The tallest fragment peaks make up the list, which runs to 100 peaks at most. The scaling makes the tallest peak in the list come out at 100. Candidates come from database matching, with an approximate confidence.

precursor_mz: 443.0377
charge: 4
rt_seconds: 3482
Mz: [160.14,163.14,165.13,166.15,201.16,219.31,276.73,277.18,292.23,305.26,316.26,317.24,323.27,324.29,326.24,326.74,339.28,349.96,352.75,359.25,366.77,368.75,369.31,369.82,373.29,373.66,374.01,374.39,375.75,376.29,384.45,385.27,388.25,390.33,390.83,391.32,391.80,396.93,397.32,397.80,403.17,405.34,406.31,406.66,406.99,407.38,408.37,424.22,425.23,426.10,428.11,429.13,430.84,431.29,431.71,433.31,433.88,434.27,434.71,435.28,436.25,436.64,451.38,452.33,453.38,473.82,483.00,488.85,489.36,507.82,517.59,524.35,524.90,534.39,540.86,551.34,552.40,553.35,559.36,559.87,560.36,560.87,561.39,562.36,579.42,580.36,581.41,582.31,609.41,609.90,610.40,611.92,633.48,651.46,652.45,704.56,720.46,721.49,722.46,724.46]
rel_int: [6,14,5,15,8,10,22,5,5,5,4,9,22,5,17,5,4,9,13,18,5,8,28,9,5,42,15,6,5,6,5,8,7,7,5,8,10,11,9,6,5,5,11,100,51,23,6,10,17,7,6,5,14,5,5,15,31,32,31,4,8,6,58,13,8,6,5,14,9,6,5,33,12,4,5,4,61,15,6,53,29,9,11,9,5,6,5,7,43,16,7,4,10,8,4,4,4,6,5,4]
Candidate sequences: {"(itraq8)-K(itraq8)PAAAAVTK(itraq8)": "confident"}
PTMs: an iTRAQ 8-plex tag on the N-terminus, an iTRAQ 8-plex tag on K1 and an iTRAQ 8-plex tag on K9 | Mass error: -6.9 ppm | Intensity explained: 25% | Bond coverage: 6 of 8 | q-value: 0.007 | Residues whose order the peaks leave open: P2-A4
Peaks accounted for:
451.38 → y(1)
552.40 → y(2)
651.46 → y(3)
397.32 → y(5)^2+
369.31 → b(1)^2+
488.85 → b(4)^2+
524.35 → b(5)^2+
559.87 → b(6)^2+
609.41 → b(7)^2+
452.33 → y(1) isotope
553.35 → y(2) isotope

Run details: The sample material stems from Rattus norvegicus. Protein cleavage by trypsin. Instrument used: Orbitrap Fusion. Fragmentation used: CID. Fragment tolerance: 0.5 m/z.